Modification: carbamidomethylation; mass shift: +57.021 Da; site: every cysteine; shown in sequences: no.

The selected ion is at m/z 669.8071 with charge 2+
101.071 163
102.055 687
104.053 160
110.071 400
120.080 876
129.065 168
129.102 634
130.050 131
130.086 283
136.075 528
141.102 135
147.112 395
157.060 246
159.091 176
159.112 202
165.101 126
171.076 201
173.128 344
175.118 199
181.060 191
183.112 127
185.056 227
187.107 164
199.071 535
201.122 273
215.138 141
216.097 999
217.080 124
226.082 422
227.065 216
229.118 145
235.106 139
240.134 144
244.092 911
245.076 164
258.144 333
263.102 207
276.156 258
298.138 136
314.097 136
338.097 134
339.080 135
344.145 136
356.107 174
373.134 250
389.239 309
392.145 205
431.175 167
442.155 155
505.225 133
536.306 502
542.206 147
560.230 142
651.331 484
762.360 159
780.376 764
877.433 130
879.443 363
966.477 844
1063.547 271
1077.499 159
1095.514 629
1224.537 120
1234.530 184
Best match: NEESVEDFLEK
How sure: 0.99
Other candidates: none
PTMs: none | Chemical formula: C57H87N13O24 | Calculated monoisotopic mass: 1337.5987 Da | Bond coverage: 9 of 10 | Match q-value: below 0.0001 | Measured neutral mass: 1337.600 Da
Peaks accounted for:
101.071 163 unknown
102.055 687 immonium E
104.053 160 unknown
110.071 400 unknown
120.080 876 immonium F
129.065 168 unknown
129.102 634 y1-H2O
130.050 131 unknown
130.086 283 y1-NH3
136.075 528 unknown
141.102 135 unknown
147.112 395 y1
157.060 246 unknown
159.091 176 unknown
159.112 202 internal SV-CO
165.101 126 unknown
171.076 201 unknown
173.128 344 unknown
175.118 199 unknown
181.060 191 unknown
183.112 127 unknown
185.056 227 unknown
187.107 164 internal SV
199.071 535 internal ES-H2O
201.122 273 internal VE-CO
215.138 141 unknown
216.097 999 a2
217.080 124 internal ES
226.082 422 b2-H2O
227.065 216 b2-NH3
229.118 145 internal VE
235.106 139 internal DF-CO
240.134 144 unknown
244.092 911 b2
245.076 164 internal ED
258.144 333 y2-H2O
263.102 207 internal DF
276.156 258 y2
298.138 136 unknown
314.097 136 unknown
338.097 134 unknown
339.080 135 unknown
344.145 136 internal VED
356.107 174 b3-NH3
373.134 250 b3
389.239 309 y3
392.145 205 internal EDF
431.175 167 internal SVED
442.155 155 b4-H2O
505.225 133 internal EDFL
536.306 502 y4
542.206 147 b5-NH3
560.230 142 unknown
651.331 484 y5
762.360 159 y6-H2O
780.376 764 y6
877.433 130 unknown
879.443 363 y7
966.477 844 y8
1063.547 271 unknown
1077.499 159 y9-H2O
1095.514 629 y9
1224.537 120 unknown
1234.530 184 unknown

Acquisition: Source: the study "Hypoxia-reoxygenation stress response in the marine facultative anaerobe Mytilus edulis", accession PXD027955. Sampled organism(s): Mytilus edulis. Sample conditions: material: digestive gland mitochondria; extract: phosphoprotein enrichment; treatment: hypoxia-reoxygenation (10 min anoxia, 15 min reoxygenation). Protease: trypsin. Tandem mass spectra were obtained on Q Exactive.